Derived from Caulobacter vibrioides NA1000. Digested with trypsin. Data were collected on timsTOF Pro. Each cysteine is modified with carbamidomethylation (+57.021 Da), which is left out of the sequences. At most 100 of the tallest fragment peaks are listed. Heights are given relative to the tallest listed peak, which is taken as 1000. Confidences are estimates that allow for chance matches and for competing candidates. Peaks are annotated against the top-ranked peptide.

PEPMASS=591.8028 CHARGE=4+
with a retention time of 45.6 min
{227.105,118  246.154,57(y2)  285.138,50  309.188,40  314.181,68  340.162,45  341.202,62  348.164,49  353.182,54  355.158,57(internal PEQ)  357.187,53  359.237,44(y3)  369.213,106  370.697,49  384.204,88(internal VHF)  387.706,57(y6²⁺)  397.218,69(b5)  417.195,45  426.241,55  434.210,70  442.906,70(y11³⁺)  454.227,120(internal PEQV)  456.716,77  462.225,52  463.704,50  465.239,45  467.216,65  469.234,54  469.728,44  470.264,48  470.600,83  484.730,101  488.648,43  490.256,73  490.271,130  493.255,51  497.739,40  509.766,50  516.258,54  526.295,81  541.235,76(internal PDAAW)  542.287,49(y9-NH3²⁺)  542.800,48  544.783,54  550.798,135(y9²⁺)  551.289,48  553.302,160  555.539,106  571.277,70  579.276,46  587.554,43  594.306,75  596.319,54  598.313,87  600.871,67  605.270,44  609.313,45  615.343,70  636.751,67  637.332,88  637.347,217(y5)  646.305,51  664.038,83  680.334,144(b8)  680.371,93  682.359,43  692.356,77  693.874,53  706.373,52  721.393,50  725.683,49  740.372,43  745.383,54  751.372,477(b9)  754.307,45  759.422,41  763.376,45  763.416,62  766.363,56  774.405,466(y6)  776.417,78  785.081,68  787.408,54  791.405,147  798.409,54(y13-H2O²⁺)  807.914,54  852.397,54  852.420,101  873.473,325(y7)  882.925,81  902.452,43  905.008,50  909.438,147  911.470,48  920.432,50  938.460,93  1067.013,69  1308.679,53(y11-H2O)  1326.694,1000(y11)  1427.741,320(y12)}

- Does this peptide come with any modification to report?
  No reportable modification.

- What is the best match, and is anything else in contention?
  GPGGKPDAAWTPEQVVHFMLAR
How sure: almost certain
Other contenders: none close